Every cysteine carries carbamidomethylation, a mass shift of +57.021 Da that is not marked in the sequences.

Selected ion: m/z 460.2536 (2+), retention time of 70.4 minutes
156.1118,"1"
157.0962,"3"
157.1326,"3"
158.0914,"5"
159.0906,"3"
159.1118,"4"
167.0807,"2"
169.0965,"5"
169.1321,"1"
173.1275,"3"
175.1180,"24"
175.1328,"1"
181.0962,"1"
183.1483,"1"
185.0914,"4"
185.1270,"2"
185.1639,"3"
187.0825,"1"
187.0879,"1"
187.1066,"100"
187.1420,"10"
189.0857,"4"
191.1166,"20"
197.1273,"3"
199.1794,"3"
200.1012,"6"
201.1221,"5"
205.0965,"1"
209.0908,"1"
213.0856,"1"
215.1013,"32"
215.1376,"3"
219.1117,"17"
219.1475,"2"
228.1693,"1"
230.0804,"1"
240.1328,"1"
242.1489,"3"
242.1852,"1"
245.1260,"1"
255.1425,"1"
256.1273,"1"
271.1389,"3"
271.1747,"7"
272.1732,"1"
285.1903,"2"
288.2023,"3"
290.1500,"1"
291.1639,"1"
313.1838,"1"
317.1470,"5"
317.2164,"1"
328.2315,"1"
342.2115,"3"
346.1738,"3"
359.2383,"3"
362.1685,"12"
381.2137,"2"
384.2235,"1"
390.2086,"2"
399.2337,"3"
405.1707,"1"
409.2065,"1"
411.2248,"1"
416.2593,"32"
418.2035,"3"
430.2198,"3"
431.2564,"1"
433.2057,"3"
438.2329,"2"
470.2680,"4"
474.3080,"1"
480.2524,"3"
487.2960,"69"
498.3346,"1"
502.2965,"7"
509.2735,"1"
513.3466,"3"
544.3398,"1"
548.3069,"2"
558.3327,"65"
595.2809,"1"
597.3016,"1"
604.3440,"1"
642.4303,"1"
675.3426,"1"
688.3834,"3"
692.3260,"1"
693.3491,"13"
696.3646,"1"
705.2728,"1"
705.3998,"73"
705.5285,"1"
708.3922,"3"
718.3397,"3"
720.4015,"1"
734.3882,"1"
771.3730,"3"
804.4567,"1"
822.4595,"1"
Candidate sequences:
#1 DVFAAGAIR | high, 99%
Chemical formula: C41H66N12O12
Explained intensity: 74%
Measured neutral mass: 918.493 Da
Ions assigned: {"157.1326": "AI-CO internal", "158.0914": "y1-NH3", "175.1180": "y1", "185.1270": "AI internal", "187.1066": "a2", "191.1166": "FA-CO internal", "200.1012": "AAG internal", "215.1013": "b2", "219.1117": "FA internal", "242.1489": "GAI internal", "271.1389": "AAGA internal", "271.1747": "y2-NH3", "288.2023": "y2", "290.1500": "FAA internal", "313.1838": "AGAI internal", "342.2115": "y3-NH3", "359.2383": "y3", "362.1685": "b3", "399.2337": "y4-NH3", "416.2593": "y4", "433.2057": "b4", "470.2680": "y5-NH3", "487.2960": "y5", "558.3327": "y6", "705.3998": "y7"}

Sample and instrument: Protease for the digest: trypsin. Spectra were recorded on Q Exactive using HCD fragmentation.